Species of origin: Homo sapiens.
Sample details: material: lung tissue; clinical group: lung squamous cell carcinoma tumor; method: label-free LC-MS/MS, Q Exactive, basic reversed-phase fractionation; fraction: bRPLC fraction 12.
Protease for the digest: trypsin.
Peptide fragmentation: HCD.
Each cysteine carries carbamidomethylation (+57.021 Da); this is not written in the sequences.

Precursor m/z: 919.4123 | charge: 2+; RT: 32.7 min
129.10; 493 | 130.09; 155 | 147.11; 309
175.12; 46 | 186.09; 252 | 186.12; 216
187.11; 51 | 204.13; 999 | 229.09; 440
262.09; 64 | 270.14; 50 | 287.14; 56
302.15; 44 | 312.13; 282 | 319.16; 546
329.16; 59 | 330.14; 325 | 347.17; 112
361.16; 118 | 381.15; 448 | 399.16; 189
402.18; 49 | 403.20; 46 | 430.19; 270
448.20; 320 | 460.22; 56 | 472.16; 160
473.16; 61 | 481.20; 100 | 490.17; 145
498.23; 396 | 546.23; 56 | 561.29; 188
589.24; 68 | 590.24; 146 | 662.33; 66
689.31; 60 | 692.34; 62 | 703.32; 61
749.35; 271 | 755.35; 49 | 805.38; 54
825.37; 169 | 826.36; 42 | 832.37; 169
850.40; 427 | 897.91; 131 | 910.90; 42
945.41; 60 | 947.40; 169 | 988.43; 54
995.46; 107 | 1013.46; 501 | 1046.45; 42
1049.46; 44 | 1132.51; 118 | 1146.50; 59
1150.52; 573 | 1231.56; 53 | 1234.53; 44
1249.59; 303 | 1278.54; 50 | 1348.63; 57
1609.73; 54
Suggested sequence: (carb)-GQTCVVHYTGMLEDGK - 99%
Mods: carbamylation on the N-terminus
Chemical formula: C76H120N22O27S2
Precursor mass error: -1.9 ppm
Matched intensity: 78%
Backbone bonds with an ion: 14 of 15
Source protein: Peptidyl-prolyl cis-trans isomerase FKBP1A (FKBP1A, P62942)
Observed mass: 1836.810 Da
Order taken from the database: G1-Q2
Interpreted peaks: y1-H2O at 129.10 | y1-NH3 at 130.09 | y1 at 147.11 | y2-H2O at 186.12 | y2-NH3 at 187.11 | y2 at 204.13 | b2 at 229.09 | internal TC at 262.09 | a3 at 302.15 | b3-H2O at 312.13 | y3 at 319.16 | b3 at 330.14 | internal TCV at 361.16 | internal HYT at 402.18 | internal TGML at 403.20 | y4-H2O at 430.19 | y4 at 448.20 | internal TCVV at 460.22 | b4-H2O at 472.16 | b4 at 490.17 | y9-H2O++ at 498.23 | y5 at 561.29 | b5 at 589.24 | y6 at 692.34 | y7 at 749.35 | y14++ at 805.38 | b7 at 825.37 | y8-H2O at 832.37 | y8 at 850.40 | precursor-NH3++ at 910.90 | b8 at 988.43 | y9-H2O at 995.46 | y9 at 1013.46 | y10-H2O at 1132.51 | b10 at 1146.50 | y10 at 1150.52 | y11-H2O at 1231.56 | y11 at 1249.59 | y14 at 1609.73